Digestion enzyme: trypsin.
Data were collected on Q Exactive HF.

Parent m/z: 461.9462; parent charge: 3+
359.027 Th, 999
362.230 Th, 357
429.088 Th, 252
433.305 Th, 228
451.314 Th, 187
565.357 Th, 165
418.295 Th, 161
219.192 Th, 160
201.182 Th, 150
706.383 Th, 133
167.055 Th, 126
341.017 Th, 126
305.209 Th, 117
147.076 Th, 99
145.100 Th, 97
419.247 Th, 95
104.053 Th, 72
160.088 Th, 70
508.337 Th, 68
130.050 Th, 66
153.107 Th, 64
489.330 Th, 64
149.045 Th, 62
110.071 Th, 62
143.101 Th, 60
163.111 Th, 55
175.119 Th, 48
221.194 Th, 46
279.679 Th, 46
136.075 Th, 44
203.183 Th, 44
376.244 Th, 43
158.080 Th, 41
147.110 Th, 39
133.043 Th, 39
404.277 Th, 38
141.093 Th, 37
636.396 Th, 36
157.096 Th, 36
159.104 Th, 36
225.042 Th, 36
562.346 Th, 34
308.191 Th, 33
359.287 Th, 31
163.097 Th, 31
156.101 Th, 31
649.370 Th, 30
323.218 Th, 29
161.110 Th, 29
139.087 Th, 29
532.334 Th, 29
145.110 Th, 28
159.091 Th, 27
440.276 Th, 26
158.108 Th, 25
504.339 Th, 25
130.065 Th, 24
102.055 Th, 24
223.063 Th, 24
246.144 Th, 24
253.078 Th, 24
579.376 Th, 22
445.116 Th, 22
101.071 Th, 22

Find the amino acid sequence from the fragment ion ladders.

The precursor is at m/z 461.9462, its charge is 3+, and its neutral mass is 1382.817 Da.

y-ion series, C-terminus onward, starting at 19.018 (water plus a proton):
y1 451.314: +432.296 = K(+304.21)
y2 508.337: +57.023 = G
y3 565.357: +57.020 = G
How far from the last y ion to MH+? 818.47 = a stretch that the mass alone does not identify

b ladder (N-terminus first), start = proton (1.007):
b1 418.295: +417.288 = L/I with the terminal +304.21
b2 489.330: +71.035 = A
b4 706.383: +217.053 = a gap that may be C(+57.02) + G (this step gives no order)

From b 706.383, y 565.357 and the neutral mass: 113.09 = L/I

These singly charged ions give only part of the sequence: [iTRAQ8plex]-LA<217.053>LGGK[iTRAQ8plex]. Any L could be I.

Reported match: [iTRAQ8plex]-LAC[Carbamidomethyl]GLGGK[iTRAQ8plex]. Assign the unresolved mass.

- C[Carbamidomethyl]G: calculated 217.052, observed 217.053
Total: 1382.817 Da calculated, 1382.817 Da from the precursor.

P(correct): 0.99
Fragment matches: 133.043 [imm. C(cam)]; 305.209 [intact tag]; 418.295 [b1]; 433.305 [y1-18]; 451.314 [y1]; 489.330 [b2]; 508.337 [y2]; 565.357 [y3]; 706.383 [b4]